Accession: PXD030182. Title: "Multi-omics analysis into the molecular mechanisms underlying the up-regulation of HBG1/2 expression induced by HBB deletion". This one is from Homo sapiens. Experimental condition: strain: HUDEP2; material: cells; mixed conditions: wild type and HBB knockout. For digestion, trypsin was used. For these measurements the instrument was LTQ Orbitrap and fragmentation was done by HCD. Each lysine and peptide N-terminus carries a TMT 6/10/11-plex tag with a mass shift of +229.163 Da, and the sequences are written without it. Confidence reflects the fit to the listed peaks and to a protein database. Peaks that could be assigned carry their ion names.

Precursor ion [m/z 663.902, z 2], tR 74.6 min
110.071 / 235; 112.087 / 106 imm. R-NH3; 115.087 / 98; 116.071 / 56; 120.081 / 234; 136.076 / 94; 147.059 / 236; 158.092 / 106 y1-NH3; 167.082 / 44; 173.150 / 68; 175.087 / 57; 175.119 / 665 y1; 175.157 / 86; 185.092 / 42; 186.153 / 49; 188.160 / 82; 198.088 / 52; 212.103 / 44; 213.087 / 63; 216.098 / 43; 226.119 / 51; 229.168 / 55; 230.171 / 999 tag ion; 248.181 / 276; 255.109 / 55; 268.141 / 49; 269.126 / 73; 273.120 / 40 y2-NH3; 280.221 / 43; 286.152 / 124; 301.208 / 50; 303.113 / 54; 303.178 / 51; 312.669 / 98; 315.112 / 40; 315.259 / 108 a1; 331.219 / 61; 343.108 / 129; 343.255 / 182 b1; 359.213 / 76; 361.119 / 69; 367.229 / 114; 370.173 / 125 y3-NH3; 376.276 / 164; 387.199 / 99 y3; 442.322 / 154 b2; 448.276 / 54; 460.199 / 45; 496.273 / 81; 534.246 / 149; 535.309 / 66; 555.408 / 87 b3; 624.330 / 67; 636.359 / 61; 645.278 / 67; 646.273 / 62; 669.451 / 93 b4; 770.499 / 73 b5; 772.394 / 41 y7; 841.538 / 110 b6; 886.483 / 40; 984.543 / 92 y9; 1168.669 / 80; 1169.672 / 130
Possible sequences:
- LVLNTAVPDR - 0.99
Mods: only the fixed ones; Chemical formula: C56[13C]4H104N15[15N]O17; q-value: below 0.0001; From protein: Cell division control protein 6 homolog (CDC6, Q99741); Neutral mass: 1325.789 Da; Order taken from the database: P8-D9